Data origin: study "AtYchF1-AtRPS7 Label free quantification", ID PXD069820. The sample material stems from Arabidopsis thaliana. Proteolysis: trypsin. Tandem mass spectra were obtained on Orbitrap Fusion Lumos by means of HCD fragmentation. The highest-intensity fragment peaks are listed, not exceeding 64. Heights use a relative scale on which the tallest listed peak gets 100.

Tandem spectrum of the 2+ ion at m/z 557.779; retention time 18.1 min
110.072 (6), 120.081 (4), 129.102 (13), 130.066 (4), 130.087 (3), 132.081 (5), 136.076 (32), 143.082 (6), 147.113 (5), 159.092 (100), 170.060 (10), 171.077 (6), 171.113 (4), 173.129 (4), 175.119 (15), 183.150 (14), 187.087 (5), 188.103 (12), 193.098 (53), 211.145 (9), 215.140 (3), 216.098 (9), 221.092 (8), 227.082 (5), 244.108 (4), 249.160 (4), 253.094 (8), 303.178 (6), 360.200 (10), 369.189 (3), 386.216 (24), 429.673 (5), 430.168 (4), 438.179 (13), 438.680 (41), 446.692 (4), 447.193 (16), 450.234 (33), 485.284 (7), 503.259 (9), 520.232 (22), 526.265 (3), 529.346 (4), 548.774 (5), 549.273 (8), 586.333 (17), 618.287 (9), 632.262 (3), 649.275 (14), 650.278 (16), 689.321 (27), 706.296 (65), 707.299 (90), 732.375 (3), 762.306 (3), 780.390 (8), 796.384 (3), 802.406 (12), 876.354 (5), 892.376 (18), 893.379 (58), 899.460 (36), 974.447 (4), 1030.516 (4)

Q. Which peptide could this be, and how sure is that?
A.
  NTPLADAEGAR: secure, 99%

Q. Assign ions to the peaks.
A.
175.119 y1
188.103 a2
216.098 b2
303.178 y3
450.234 y9++
503.259 y5
548.774 p-H2O++
618.287 y6
689.321 y7
802.406 y8
899.460 y9
Further peaks fit a co-eluting peptide: GYWGEC[+57.0215]GQR [z=2] - b2 221.092, y3 360.200, y4 520.232, y5 649.275, y6 706.296, y7 892.376